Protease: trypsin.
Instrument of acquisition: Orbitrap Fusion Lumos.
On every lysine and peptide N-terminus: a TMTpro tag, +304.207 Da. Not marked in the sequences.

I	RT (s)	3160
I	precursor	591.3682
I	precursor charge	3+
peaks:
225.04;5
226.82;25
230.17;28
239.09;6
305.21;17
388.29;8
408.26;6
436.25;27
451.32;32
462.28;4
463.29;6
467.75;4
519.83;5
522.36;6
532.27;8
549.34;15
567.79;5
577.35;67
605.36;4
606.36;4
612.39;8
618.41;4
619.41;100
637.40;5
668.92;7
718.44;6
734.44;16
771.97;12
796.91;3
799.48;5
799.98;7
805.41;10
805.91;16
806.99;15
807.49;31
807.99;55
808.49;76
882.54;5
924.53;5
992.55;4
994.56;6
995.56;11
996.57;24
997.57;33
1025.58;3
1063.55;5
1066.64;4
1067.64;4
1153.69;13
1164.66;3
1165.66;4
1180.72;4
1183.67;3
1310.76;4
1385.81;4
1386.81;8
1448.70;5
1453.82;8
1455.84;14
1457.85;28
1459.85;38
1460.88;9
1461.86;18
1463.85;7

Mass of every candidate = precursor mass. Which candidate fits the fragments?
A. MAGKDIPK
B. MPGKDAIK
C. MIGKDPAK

(C)

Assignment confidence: near certain, 99%
Ion assignments: 451.32 [y1] | 522.36 [y2] | 619.41 [y3] | 734.44 [y4] | 612.39 [y6(2+)] | 668.92 [y7(2+)] | 436.25 [b1] | 549.34 [b2] | 606.36 [b3] | 519.83 [b4(2+)] | 1153.69 [b5] | 577.35 [b5(2+)] | 408.26 [a1] | 605.36 [int. GKD] | 718.44 [int. IGKD] | 305.21 [tag ion]